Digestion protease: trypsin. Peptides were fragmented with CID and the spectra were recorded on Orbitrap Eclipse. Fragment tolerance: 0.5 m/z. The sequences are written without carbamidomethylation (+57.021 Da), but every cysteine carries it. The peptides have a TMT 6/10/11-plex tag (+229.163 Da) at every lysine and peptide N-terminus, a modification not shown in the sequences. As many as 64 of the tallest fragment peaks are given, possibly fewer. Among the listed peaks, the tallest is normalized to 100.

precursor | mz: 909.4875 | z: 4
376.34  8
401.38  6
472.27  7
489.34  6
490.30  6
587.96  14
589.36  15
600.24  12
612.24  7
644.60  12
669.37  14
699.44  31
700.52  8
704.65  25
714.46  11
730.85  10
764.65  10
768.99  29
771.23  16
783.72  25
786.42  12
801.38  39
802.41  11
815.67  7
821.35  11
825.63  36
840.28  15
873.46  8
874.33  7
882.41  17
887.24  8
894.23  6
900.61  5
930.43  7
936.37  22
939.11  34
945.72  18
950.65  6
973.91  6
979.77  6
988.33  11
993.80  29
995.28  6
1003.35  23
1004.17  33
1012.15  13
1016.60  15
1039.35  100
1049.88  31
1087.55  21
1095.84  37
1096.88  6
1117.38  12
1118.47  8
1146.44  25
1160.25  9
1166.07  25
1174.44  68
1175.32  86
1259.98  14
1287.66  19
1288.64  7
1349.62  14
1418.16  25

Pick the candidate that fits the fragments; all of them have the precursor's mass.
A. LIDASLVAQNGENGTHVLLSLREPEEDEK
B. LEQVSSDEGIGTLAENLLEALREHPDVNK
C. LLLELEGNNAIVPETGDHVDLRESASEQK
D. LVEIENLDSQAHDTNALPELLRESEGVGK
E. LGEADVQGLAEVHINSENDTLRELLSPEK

Pick B, LEQVSSDEGIGTLAENLLEALREHPDVNK.

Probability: 99%
What each peak is: 376.34: y(1), 401.38: y(5)++, 490.30: y(2), 587.96: b(9)++, 589.36: y(3), 600.24: b(3), 612.24: y(8)++, 669.37: y(15)+++ or y(9)++, 699.44: b(4), 700.52: b(4) iso1, 704.65: y(10)++, 730.85: y(17)+++, 764.65: y(18)+++, 768.99: y(11)++, 783.72: y(19)+++, 786.42: b(5), 801.38: y(5), 802.41: y(5) iso1, 821.35: y(20)+++, 825.63: y(12)++, 840.28: y(21)+++, 873.46: b(6), 939.11: y(14)++, 945.72: b(24)+++, 950.65: y(24)+++, 979.77: y(25)+++, 993.80: b(17)++, 1003.35: y(15)++, 1039.35: y(16)++, 1087.55: b(28)+++ or y(17)-NH3++, 1095.84: y(17)++, 1146.44: y(18)++, 1174.44: y(19)++ or b(9), 1259.98: y(21)++, 1287.66: b(10), 1288.64: b(10) iso1, 1349.62: b(23)++, 1418.16: b(24)++